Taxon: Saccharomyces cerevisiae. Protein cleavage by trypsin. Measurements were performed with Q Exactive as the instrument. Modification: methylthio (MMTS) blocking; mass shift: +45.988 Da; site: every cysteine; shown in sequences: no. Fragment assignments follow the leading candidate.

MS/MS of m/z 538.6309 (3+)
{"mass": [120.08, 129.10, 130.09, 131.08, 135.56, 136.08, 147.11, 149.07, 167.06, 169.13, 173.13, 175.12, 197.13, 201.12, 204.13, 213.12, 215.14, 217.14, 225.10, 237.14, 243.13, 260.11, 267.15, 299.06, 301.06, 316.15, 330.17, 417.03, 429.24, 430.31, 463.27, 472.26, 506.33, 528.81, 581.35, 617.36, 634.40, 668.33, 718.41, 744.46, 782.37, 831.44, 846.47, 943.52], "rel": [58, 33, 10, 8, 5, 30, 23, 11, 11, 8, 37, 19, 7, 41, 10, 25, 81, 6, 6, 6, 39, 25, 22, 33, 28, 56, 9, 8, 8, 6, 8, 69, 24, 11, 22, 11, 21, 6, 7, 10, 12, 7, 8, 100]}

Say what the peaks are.
175.12 is y1 | 581.35 is y5 | 718.41 is y6 | 846.47 is y8 | 943.52 is y9 | 472.26 is y9 2+ | 528.81 is y10 2+ | 243.13 is b2 | 330.17 is b3 | 215.14 is a2 | 316.15 is int SLD

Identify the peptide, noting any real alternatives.
LESLDIPAGHHVAVR
Est. probability: 99%
Alternative assignments: n/a

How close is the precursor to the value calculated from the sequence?
Theoretical m/z 538.6301; mass error +1.4 ppm.

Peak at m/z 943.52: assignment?
The annotation at m/z 943.52 is y9, which stands for the last 9 residues (PAGHHVAVR), charge 1+.

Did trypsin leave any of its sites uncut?
No missed sites.

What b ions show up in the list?
b2 and b3.